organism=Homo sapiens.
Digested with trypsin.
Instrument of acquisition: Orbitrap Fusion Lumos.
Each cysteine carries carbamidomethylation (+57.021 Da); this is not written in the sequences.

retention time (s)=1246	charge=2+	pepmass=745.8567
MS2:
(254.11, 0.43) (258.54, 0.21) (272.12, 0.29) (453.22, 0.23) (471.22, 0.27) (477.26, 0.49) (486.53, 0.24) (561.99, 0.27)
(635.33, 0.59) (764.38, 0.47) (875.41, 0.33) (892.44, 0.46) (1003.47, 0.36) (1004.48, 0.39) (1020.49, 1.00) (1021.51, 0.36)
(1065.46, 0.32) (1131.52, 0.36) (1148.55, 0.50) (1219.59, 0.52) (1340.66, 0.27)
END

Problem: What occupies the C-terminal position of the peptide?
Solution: The residue is lysine (K).

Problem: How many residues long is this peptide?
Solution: 14 amino acid residues.

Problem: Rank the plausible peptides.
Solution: EAAAQQQESATTQK
Estimated confidence: 99%

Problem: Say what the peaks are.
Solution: y9 1020.49, y6 635.33, y11 1219.59, y10 1148.55, y4 477.26, y7 764.38, y8 892.44, b3-H2O 254.11, y9-NH3 M+1 1004.48, y10-NH3 1131.52, y9-NH3 1003.47, y8-NH3 875.41, b3 272.12, b5 471.22

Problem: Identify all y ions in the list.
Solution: y4, y6, y7, y8, y9, y10 and y11.

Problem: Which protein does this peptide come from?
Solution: Rhodopsin (RHO, P08100), residues 232 to 245.

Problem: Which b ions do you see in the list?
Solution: b3 and b5.